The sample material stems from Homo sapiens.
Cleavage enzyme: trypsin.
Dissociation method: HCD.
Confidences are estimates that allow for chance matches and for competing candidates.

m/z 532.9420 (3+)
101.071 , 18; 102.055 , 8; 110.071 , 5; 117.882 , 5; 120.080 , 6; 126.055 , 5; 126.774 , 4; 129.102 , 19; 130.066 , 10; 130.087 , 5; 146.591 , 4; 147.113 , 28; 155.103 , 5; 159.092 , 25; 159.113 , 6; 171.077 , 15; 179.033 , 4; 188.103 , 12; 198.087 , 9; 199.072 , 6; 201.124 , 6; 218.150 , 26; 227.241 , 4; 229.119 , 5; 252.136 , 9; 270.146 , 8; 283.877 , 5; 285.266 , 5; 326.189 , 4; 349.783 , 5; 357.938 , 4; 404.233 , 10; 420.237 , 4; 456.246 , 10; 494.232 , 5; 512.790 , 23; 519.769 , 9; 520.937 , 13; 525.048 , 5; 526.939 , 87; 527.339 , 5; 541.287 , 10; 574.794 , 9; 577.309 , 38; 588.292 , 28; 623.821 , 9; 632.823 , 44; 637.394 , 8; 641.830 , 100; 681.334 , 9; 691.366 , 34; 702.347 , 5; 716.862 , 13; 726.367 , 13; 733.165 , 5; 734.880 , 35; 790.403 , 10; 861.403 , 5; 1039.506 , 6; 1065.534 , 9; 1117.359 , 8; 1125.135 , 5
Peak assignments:
y1: 147.113
y2: 218.150
y3: 404.233
y4: 541.287
y7^2: 456.246
y8^2: 512.790
y9^2: 577.309
y10^2: 641.830
y11^2: 691.366
y12^2: 734.880
y1-H2O: 129.102
y1-NH3: 130.087
y2-NH3: 201.124
y10-H2O^2: 632.823
y12-NH3^2: 726.367
b2-H2O: 198.087
b2-NH3: 199.072
b9-NH3: 1039.506
b9-H2O^2: 519.769
b10-H2O^2: 588.292
b11-H2O^2: 681.334
a1: 101.071
a2: 188.103
p-H2O^3: 526.939
VE internal: 229.119
immonium E: 102.055
immonium H: 110.071
immonium W: 159.092
Candidate: QSVEEIVRDHWAK
Confidence in the match: 99%
Formula: C70H109N21O22; Matched intensity: 73%; Source protein: Phosphoglucomutase-like protein 5 (PGM5, Q15124); Protein positions: 412-424; Organism: Homo sapiens